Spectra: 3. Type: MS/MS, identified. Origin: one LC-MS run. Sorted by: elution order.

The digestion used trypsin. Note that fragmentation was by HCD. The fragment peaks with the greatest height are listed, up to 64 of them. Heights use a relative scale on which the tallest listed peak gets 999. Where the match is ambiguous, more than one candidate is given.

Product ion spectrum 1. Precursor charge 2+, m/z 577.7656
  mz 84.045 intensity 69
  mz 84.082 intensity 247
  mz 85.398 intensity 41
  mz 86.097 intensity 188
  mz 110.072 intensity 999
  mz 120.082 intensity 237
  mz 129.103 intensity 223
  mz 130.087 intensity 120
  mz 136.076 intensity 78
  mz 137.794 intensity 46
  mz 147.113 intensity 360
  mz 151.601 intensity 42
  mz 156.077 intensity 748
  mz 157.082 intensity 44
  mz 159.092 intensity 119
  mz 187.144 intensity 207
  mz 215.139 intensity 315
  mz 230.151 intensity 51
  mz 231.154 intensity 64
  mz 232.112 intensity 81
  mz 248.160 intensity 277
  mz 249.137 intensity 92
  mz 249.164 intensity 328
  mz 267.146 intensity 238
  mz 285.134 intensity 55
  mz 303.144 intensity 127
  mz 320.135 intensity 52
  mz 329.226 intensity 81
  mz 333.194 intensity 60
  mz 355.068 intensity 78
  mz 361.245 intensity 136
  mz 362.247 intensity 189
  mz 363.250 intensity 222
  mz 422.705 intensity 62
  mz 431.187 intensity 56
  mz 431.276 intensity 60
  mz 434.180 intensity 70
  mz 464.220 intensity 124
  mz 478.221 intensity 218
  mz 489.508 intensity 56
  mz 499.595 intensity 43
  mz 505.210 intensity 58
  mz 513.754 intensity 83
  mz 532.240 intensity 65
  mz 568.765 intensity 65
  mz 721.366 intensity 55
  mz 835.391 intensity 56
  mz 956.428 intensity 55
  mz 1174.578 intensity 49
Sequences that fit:
1. [Gln->pyro-Glu]-QAHNASETWK	very high
Modified residues: cyclisation to pyroglutamate on the N-terminus
Chemical formula: C50H71N15O17
Monoisotopic mass: 1153.5152 Da
Matched intensity: 38%
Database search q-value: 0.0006
Explained peaks:
  mz 84.045 intensity 69 (a1)
  mz 84.082 intensity 247 (imm K-NH3)
  mz 85.398 intensity 41 (unknown)
  mz 86.097 intensity 188 (unknown)
  mz 110.072 intensity 999 (imm H)
  mz 120.082 intensity 237 (unknown)
  mz 129.103 intensity 223 (y1-H2O)
  mz 130.087 intensity 120 (y1-NH3)
  mz 136.076 intensity 78 (unknown)
  mz 137.794 intensity 46 (unknown)
  mz 147.113 intensity 360 (y1)
  mz 151.601 intensity 42 (unknown)
  mz 156.077 intensity 748 (unknown)
  mz 157.082 intensity 44 (unknown)
  mz 159.092 intensity 119 (imm W)
  mz 187.144 intensity 207 (unknown)
  mz 215.139 intensity 315 (unknown)
  mz 230.151 intensity 51 (unknown)
  mz 231.154 intensity 64 (unknown)
  mz 232.112 intensity 81 (unknown)
  mz 248.160 intensity 277 (unknown)
  mz 249.137 intensity 92 (unknown)
  mz 249.164 intensity 328 (unknown)
  mz 267.146 intensity 238 (unknown)
  mz 285.134 intensity 55 (unknown)
  mz 303.144 intensity 127 (unknown)
  mz 320.135 intensity 52 (b3)
  mz 329.226 intensity 81 (unknown)
  mz 333.194 intensity 60 (y2)
  mz 355.068 intensity 78 (unknown)
  mz 361.245 intensity 136 (unknown)
  mz 362.247 intensity 189 (unknown)
  mz 363.250 intensity 222 (unknown)
  mz 422.705 intensity 62 (unknown)
  mz 431.187 intensity 56 (unknown)
  mz 431.276 intensity 60 (unknown)
  mz 434.180 intensity 70 (b4)
  mz 464.220 intensity 124 (unknown)
  mz 478.221 intensity 218 (y8-NH3²⁺)
  mz 489.508 intensity 56 (unknown)
  mz 499.595 intensity 43 (unknown)
  mz 505.210 intensity 58 (b5)
  mz 513.754 intensity 83 (unknown)
  mz 532.240 intensity 65 (unknown)
  mz 568.765 intensity 65 (parent-H2O²⁺)
  mz 721.366 intensity 55 (y6)
  mz 835.391 intensity 56 (y7)
  mz 956.428 intensity 55 (unknown)
  mz 1174.578 intensity 49 (unknown)

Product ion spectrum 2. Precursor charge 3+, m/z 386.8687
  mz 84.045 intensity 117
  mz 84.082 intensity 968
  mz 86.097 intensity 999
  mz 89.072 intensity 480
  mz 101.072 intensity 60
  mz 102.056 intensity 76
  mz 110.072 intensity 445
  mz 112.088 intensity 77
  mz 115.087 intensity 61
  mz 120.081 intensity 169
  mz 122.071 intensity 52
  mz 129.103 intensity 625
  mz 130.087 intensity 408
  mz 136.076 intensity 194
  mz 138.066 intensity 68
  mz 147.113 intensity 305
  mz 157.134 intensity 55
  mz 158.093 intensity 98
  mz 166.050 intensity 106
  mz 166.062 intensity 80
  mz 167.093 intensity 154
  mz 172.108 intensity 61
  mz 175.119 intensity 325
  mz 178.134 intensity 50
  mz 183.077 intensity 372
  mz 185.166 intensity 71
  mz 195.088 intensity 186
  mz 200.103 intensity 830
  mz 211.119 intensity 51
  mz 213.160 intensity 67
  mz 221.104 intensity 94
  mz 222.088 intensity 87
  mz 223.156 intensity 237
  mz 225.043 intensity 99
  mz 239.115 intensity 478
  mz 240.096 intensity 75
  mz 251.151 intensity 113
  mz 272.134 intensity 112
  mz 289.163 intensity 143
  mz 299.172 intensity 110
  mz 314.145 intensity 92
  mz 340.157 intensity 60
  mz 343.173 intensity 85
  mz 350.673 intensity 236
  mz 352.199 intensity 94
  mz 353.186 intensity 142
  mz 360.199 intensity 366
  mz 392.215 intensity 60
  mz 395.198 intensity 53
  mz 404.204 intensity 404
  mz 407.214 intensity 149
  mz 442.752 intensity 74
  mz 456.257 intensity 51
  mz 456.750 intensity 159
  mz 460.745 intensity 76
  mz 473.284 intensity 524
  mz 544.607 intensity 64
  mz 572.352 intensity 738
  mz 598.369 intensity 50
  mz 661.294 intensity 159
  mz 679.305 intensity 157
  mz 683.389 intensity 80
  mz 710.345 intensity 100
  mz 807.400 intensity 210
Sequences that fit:
1. THIPYREDK	very high
Modified residues: none
Chemical formula: C51H79N15O16
Monoisotopic mass: 1157.5829 Da
Matched intensity: 46%
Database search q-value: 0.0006
Explained peaks:
  mz 84.045 intensity 117 (imm E-H2O)
  mz 84.082 intensity 968 (imm K-NH3)
  mz 86.097 intensity 999 (imm L/I)
  mz 89.072 intensity 480 (unknown)
  mz 101.072 intensity 60 (unknown)
  mz 102.056 intensity 76 (imm E)
  mz 110.072 intensity 445 (imm H)
  mz 112.088 intensity 77 (imm R-NH3)
  mz 115.087 intensity 61 (unknown)
  mz 120.081 intensity 169 (unknown)
  mz 122.071 intensity 52 (unknown)
  mz 129.103 intensity 625 (y1-H2O)
  mz 130.087 intensity 408 (y1-NH3)
  mz 136.076 intensity 194 (imm Y)
  mz 138.066 intensity 68 (unknown)
  mz 147.113 intensity 305 (y1)
  mz 157.134 intensity 55 (unknown)
  mz 158.093 intensity 98 (unknown)
  mz 166.050 intensity 106 (unknown)
  mz 166.062 intensity 80 (unknown)
  mz 167.093 intensity 154 (unknown)
  mz 172.108 intensity 61 (unknown)
  mz 175.119 intensity 325 (unknown)
  mz 178.134 intensity 50 (unknown)
  mz 183.077 intensity 372 (unknown)
  mz 185.166 intensity 71 (unknown)
  mz 195.088 intensity 186 (unknown)
  mz 200.103 intensity 830 (unknown)
  mz 211.119 intensity 51 (a2)
  mz 213.160 intensity 67 (unknown)
  mz 221.104 intensity 94 (b2-H2O)
  mz 222.088 intensity 87 (unknown)
  mz 223.156 intensity 237 (unknown)
  mz 225.043 intensity 99 (unknown)
  mz 239.115 intensity 478 (b2)
  mz 240.096 intensity 75 (unknown)
  mz 251.151 intensity 113 (unknown)
  mz 272.134 intensity 112 (unknown)
  mz 289.163 intensity 143 (unknown)
  mz 299.172 intensity 110 (unknown)
  mz 314.145 intensity 92 (unknown)
  mz 340.157 intensity 60 (unknown)
  mz 343.173 intensity 85 (unknown)
  mz 350.673 intensity 236 (unknown)
  mz 352.199 intensity 94 (b3)
  mz 353.186 intensity 142 (y8³⁺)
  mz 360.199 intensity 366 (unknown)
  mz 392.215 intensity 60 (unknown)
  mz 395.198 intensity 53 (y6-H2O²⁺)
  mz 404.204 intensity 404 (y6²⁺)
  mz 407.214 intensity 149 (unknown)
  mz 442.752 intensity 74 (unknown)
  mz 456.257 intensity 51 (unknown)
  mz 456.750 intensity 159 (unknown)
  mz 460.745 intensity 76 (y7²⁺)
  mz 473.284 intensity 524 (unknown)
  mz 544.607 intensity 64 (unknown)
  mz 572.352 intensity 738 (unknown)
  mz 598.369 intensity 50 (unknown)
  mz 661.294 intensity 159 (internal-PYRED)
  mz 679.305 intensity 157 (unknown)
  mz 683.389 intensity 80 (unknown)
  mz 710.345 intensity 100 (y5)
  mz 807.400 intensity 210 (y6)

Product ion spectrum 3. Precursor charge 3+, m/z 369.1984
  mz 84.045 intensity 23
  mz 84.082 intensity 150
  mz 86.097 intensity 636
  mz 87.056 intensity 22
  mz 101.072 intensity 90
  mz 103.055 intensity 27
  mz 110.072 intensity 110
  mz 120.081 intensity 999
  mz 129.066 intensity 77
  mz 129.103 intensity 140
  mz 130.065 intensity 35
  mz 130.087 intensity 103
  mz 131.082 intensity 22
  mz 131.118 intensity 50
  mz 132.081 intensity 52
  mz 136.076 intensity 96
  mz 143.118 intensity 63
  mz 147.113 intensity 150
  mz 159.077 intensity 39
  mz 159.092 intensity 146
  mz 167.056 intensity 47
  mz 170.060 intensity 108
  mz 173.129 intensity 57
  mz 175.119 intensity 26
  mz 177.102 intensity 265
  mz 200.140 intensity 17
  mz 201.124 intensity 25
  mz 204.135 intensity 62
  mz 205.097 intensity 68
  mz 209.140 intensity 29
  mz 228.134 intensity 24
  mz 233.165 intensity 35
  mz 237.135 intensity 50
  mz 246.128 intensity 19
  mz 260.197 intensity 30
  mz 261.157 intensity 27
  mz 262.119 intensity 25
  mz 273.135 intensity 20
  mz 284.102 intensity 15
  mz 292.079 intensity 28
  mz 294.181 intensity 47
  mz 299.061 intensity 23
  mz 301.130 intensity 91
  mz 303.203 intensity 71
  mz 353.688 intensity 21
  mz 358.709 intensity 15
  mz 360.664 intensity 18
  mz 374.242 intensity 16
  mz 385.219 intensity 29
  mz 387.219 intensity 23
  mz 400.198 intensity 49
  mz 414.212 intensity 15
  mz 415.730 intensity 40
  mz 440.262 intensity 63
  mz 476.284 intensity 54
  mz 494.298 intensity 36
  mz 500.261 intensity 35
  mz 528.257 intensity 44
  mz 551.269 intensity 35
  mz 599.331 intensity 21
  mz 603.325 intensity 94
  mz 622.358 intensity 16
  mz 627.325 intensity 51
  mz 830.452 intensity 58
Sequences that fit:
1. AGFGGIYHVGK	very high
Modified residues: none
Chemical formula: C52H76N14O13
Monoisotopic mass: 1104.5716 Da
Matched intensity: 73%
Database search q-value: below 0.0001
Explained peaks:
  mz 84.045 intensity 23 (unknown)
  mz 84.082 intensity 150 (imm K-NH3)
  mz 86.097 intensity 636 (imm L/I)
  mz 87.056 intensity 22 (unknown)
  mz 101.072 intensity 90 (a2)
  mz 103.055 intensity 27 (unknown)
  mz 110.072 intensity 110 (imm H)
  mz 120.081 intensity 999 (imm F)
  mz 129.066 intensity 77 (b2)
  mz 129.103 intensity 140 (y1-H2O)
  mz 130.065 intensity 35 (unknown)
  mz 130.087 intensity 103 (y1-NH3)
  mz 131.082 intensity 22 (unknown)
  mz 131.118 intensity 50 (unknown)
  mz 132.081 intensity 52 (unknown)
  mz 136.076 intensity 96 (imm Y)
  mz 143.118 intensity 63 (unknown)
  mz 147.113 intensity 150 (y1)
  mz 159.077 intensity 39 (unknown)
  mz 159.092 intensity 146 (unknown)
  mz 167.056 intensity 47 (unknown)
  mz 170.060 intensity 108 (unknown)
  mz 173.129 intensity 57 (unknown)
  mz 175.119 intensity 26 (unknown)
  mz 177.102 intensity 265 (internal-GF-CO)
  mz 200.140 intensity 17 (unknown)
  mz 201.124 intensity 25 (unknown)
  mz 204.135 intensity 62 (y2)
  mz 205.097 intensity 68 (internal-GF)
  mz 209.140 intensity 29 (internal-HV-CO)
  mz 228.134 intensity 24 (internal-GGI)
  mz 233.165 intensity 35 (unknown)
  mz 237.135 intensity 50 (internal-HV)
  mz 246.128 intensity 19 (unknown)
  mz 260.197 intensity 30 (unknown)
  mz 261.157 intensity 27 (unknown)
  mz 262.119 intensity 25 (internal-GFG)
  mz 273.135 intensity 20 (internal-YH-CO)
  mz 284.102 intensity 15 (unknown)
  mz 292.079 intensity 28 (unknown)
  mz 294.181 intensity 47 (unknown)
  mz 299.061 intensity 23 (unknown)
  mz 301.130 intensity 91 (internal-YH)
  mz 303.203 intensity 71 (y3)
  mz 353.688 intensity 21 (unknown)
  mz 358.709 intensity 15 (y6²⁺)
  mz 360.664 intensity 18 (unknown)
  mz 374.242 intensity 16 (unknown)
  mz 385.219 intensity 29 (unknown)
  mz 387.219 intensity 23 (y7²⁺)
  mz 400.198 intensity 49 (internal-YHV)
  mz 414.212 intensity 15 (internal-IYH)
  mz 415.730 intensity 40 (y8²⁺)
  mz 440.262 intensity 63 (y4)
  mz 476.284 intensity 54 (unknown)
  mz 494.298 intensity 36 (unknown)
  mz 500.261 intensity 35 (unknown)
  mz 528.257 intensity 44 (unknown)
  mz 551.269 intensity 35 (unknown)
  mz 599.331 intensity 21 (unknown)
  mz 603.325 intensity 94 (y5)
  mz 622.358 intensity 16 (unknown)
  mz 627.325 intensity 51 (unknown)
  mz 830.452 intensity 58 (y8)